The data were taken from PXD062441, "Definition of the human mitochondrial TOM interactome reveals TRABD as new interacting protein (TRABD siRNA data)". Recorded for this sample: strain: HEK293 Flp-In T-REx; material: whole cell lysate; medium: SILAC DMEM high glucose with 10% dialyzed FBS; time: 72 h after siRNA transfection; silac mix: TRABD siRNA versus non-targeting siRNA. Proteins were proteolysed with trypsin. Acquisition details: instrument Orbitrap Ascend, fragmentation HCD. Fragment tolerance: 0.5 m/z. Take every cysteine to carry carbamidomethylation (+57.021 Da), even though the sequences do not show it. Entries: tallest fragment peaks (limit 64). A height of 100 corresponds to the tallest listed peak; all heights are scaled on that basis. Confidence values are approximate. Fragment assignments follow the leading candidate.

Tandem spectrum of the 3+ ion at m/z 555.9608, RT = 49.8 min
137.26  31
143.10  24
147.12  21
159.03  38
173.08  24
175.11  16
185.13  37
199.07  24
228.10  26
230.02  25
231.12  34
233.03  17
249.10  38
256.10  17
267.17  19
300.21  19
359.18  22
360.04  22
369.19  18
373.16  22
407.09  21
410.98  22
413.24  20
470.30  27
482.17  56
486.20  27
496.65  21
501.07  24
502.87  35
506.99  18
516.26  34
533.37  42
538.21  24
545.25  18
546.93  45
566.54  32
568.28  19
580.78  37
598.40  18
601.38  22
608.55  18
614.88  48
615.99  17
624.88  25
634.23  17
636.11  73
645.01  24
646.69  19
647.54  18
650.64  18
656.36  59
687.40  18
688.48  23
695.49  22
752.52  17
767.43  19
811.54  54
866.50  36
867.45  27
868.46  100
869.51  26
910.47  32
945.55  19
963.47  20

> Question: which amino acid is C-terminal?
It is arginine (R).

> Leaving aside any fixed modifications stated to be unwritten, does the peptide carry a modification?
Yes, record a heavy SILAC label on K7 and a heavy SILAC label on R14.

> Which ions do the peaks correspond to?
  185.13 y(1) +R[Label:13C(6)15N(4)]
  256.10 y(2) +A
  369.19 y(3) +I
  470.30 y(4) +T
  656.36 y(5) +W
  868.46 y(7) +PD
  502.87 y(8) 2+ +K[Label:13C(6)15N(2)]
  580.78 y(10) 2+ +GV
  645.01 y(11) 2+ +Q
  695.49 y(12) 2+ +T
  545.25 b(5)-H2O
  249.10 a(2)
  159.03 imm. W
  869.51 y(7) isotope

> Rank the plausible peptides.
EFTQGVK[Label:13C(6)15N(2)]PDWTIAR[Label:13C(6)15N(4)], 0.99

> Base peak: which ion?
The identity of the m/z 868.46 peak is y(7): the last 7 residues (PDWTIAR), charge 1+.

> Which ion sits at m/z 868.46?
That peak, m/z 868.46, is y(7): the last 7 residues (PDWTIAR), charge 1+.

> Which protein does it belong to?
m-AAA protease-interacting protein 1, mitochondrial (MAIP1, Q8WWC4), residues 270 to 283.

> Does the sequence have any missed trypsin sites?
No site was missed.